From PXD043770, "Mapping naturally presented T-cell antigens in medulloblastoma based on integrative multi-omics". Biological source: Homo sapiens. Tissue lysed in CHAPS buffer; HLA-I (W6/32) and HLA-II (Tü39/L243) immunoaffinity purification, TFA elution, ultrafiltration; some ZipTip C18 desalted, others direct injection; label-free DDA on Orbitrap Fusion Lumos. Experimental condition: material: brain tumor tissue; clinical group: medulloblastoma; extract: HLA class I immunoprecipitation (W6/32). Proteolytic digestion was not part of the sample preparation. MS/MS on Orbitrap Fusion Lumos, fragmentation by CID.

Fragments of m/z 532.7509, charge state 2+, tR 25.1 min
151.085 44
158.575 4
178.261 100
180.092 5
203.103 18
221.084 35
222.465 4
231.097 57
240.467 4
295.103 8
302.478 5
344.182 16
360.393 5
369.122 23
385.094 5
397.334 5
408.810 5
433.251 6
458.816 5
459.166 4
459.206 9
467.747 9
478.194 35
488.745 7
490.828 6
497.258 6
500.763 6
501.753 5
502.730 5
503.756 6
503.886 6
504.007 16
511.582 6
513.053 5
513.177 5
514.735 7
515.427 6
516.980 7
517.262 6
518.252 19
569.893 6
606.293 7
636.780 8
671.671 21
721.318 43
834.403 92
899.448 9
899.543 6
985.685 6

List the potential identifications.
1. TEIDKPSQM[Oxidation]	99%

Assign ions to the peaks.
  203.10 a2
  231.10 b2
  344.18 b3
  459.21 b4
  478.19 y4
  606.29 y5
  721.32 y6
  834.40 y7
  899.45 b8

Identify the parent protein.
Fibronectin (FN1, P02751), residues 1631 to 1639.

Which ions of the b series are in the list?
b2, b3, b4 and b8.

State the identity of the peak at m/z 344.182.
The peak at m/z 344.182 is the ion b3, which here means the first 3 residues (TEI), charge 1+.

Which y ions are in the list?
y4, y5, y6 and y7.